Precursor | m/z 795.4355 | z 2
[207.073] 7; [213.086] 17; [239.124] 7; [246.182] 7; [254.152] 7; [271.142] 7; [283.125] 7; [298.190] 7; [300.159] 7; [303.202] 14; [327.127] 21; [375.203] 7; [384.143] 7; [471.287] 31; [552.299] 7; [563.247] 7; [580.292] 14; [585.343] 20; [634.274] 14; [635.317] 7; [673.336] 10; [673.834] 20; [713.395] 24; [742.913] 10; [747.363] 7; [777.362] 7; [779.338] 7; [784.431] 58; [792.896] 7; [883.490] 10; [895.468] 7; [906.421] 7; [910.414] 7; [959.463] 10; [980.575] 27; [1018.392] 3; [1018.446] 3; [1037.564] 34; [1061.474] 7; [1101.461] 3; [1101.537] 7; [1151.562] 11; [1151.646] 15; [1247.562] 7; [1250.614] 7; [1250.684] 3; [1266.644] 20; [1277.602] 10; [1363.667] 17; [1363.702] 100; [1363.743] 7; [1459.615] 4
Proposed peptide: LIPDNGPVAQNPAGVK, probability 0.99
Calculated monoisotopic mass: 1588.8573 Da; Precursor error: -0.5 ppm; Matched intensity: 54%; Bond coverage: 10 of 15; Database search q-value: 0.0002; Residues whose order the peaks leave open: D4-N5, G6-P7, P12-A13, V15-K16
Peak assignments: 213.086: internal-PD | 246.182: y2 | 254.152: internal-GPV | 303.202: y3 | 471.287: y5 | 585.343: y6 | 673.336: y14-H2O++ | 673.834: y14-NH3++ | 713.395: y7 | 784.431: y8 | 883.490: y9 | 1037.564: y11 | 1266.644: y13 | 1363.702: y14

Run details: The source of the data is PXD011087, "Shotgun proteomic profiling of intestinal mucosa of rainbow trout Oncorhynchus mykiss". The sample was taken from Oncorhynchus mykiss. Posterior intestinal mucosa scraped, pooled from 3 fish, lysed in urea/thiourea/CHAPS buffer, FASP digestion with trypsin/Lys-C, iRT peptides spiked; microflow C18 LC on TripleTOF 5600+, information-dependent acquisition (Top-40) for library, SWATH for quantification. Sample conditions: material: posterior intestinal mucosa; treatment: Yersinia ruckeri biotype 2 (A7959-11) bath exposure; time: 3 days post exposure; extract: FASP tryptic digest. The proteins underwent trypsin digestion. The instrument was TripleTOF 5600.